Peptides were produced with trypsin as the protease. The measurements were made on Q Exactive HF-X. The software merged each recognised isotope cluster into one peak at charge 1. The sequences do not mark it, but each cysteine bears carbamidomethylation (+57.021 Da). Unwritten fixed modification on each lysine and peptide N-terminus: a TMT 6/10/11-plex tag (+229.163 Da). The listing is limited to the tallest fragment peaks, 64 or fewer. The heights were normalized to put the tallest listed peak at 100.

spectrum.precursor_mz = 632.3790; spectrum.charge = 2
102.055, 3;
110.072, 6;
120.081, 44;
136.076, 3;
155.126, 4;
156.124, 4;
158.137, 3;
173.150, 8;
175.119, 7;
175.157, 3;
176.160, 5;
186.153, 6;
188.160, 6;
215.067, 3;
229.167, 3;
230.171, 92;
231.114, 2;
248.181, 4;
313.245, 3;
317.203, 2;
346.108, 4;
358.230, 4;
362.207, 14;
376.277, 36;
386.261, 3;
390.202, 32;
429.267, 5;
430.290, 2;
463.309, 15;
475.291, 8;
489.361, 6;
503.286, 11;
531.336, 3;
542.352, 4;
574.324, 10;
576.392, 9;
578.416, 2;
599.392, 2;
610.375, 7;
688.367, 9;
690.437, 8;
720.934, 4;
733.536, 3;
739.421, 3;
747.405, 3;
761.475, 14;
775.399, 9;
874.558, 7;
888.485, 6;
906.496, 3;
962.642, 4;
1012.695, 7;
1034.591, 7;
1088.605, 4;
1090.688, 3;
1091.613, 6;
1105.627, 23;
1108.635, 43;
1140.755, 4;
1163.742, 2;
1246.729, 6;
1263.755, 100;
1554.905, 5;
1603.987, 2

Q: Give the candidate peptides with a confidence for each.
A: CIANSLK
Estimated confidence: 99%
Next best: n/a

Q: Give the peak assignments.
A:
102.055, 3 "?";
110.072, 6 "?";
120.081, 44 "?";
136.076, 3 "?";
155.126, 4 "?";
156.124, 4 "?";
158.137, 3 "?";
173.150, 8 "?";
175.119, 7 "?";
175.157, 3 "?";
176.160, 5 "?";
186.153, 6 "?";
188.160, 6 "?";
215.067, 3 "?";
229.167, 3 "?";
230.171, 92 "tag ion";
231.114, 2 "?";
248.181, 4 "?";
313.245, 3 "?";
317.203, 2 "?";
346.108, 4 "?";
358.230, 4 "?";
362.207, 14 "a1";
376.277, 36 "y1";
386.261, 3 "?";
390.202, 32 "b1";
429.267, 5 "y6-NH3++";
430.290, 2 "?";
463.309, 15 "?";
475.291, 8 "a2";
489.361, 6 "y2";
503.286, 11 "b2";
531.336, 3 "?";
542.352, 4 "?";
574.324, 10 "b3";
576.392, 9 "y3";
578.416, 2 "?";
599.392, 2 "?";
610.375, 7 "?";
688.367, 9 "b4";
690.437, 8 "y4";
720.934, 4 "?";
733.536, 3 "?";
739.421, 3 "?";
747.405, 3 "a5";
761.475, 14 "y5";
775.399, 9 "b5";
874.558, 7 "y6";
888.485, 6 "b6";
906.496, 3 "?";
962.642, 4 "?";
1012.695, 7 "?";
1034.591, 7 "?";
1088.605, 4 "?";
1090.688, 3 "?";
1091.613, 6 "?";
1105.627, 23 "?";
1108.635, 43 "?";
1140.755, 4 "?";
1163.742, 2 "?";
1246.729, 6 "?";
1263.755, 100 "prec";
1554.905, 5 "?";
1603.987, 2 "?"

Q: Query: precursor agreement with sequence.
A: By calculation the m/z is 632.3784, which means an error of +1.0 ppm.